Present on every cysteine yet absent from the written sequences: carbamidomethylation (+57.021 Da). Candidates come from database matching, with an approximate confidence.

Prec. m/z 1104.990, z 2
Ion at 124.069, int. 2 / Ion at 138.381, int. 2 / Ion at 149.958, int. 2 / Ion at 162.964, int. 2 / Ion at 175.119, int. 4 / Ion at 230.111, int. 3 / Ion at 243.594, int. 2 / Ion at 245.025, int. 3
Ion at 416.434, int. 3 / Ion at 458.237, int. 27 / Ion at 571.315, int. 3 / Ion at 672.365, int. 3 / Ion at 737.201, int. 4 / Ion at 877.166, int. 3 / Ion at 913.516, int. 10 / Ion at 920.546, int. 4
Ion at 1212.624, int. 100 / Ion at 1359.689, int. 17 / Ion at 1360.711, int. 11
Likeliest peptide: DGSDCSDLFPSDLQTLPADR, very likely
Elemental formula: C91H141N25O37S
Calculated mass: 2207.9641 Da
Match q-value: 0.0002
Observed mass: 2207.965 Da
Residues whose order the peaks leave open: D1-D7, P10-D12, L13-Q14, P17-D19
Marked peaks: y1 175.119, int. QT 230.111, y4 458.237, y5 571.315, y6 672.365, b7 737.201, y8 913.516, y11 1212.624, y12 1359.689

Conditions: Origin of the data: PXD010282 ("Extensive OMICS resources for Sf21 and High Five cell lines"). Species listed for the study: Spodoptera frugiperda and Trichoplusia ni. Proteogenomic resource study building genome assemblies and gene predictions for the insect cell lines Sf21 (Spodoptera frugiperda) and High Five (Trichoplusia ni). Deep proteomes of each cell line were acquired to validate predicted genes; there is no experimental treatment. The sample: strain: High Five; material: cells; extract: tryptic peptides, high pH reversed-phase prefractionated; method: MaxQuant Andromeda peak list, HCD FTMS. Protein digestion was performed with trypsin. Fragment m/z values are singly charged equivalents where a charge could be assigned, and as recorded otherwise.